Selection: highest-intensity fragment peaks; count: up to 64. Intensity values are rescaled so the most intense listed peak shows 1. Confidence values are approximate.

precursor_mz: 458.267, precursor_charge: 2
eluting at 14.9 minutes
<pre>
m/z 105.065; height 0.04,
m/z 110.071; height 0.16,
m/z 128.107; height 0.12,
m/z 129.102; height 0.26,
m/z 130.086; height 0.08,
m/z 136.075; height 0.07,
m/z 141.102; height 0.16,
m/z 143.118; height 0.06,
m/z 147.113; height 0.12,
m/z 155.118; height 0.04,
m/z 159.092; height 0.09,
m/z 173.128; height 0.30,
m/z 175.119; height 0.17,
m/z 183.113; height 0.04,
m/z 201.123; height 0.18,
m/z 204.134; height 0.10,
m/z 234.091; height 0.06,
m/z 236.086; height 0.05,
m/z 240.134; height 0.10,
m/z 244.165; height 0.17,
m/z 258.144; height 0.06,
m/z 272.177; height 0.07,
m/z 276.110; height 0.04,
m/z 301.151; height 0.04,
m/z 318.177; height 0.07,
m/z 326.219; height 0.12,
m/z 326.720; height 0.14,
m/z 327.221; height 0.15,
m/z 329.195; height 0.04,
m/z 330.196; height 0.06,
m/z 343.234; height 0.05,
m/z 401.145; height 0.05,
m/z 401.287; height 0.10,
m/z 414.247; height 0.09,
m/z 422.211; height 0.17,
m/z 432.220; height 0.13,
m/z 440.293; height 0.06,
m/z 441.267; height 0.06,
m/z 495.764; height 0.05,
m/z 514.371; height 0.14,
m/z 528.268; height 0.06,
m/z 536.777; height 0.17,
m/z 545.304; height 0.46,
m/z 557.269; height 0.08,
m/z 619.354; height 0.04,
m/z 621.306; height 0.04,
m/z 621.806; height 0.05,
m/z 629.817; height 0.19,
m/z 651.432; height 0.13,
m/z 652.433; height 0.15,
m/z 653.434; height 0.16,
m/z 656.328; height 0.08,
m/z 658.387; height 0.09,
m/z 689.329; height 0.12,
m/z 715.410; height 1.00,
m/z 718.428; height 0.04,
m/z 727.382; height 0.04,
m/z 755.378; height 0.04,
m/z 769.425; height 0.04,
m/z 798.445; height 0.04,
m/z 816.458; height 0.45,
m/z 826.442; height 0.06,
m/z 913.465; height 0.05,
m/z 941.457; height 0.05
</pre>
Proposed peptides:
- VTGIIQER, probability 99%
Modifications: none
Chemical formula: C39H70N12O13
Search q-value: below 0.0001
Protein match: Efflux transporter, RND family, MFP subunit (Amuc_0889, B2UQI7)
Position in protein: 70-77
Taxon: Akkermansia muciniphila
Order not shown by the fragments: Q6-E7
Interpreted peaks: a2 (173.128); y1 (175.119); b2-H2O (183.113); b2 (201.123); b3-H2O (240.134); b3 (258.144); y3 (432.220); y4 (545.304); y5 (658.387); y6 (715.410); y7-H2O (798.445); y7 (816.458)

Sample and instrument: Sample from Akkermansia muciniphila ATCC BAA-835. The sample: strain: MucT (ATCC BAA-835); material: cells; medium: basal medium; treatment: vehicle control; time: 12 h. The peptides come from proteins digested with trypsin. Acquired on Orbitrap Exploris 480 with HCD.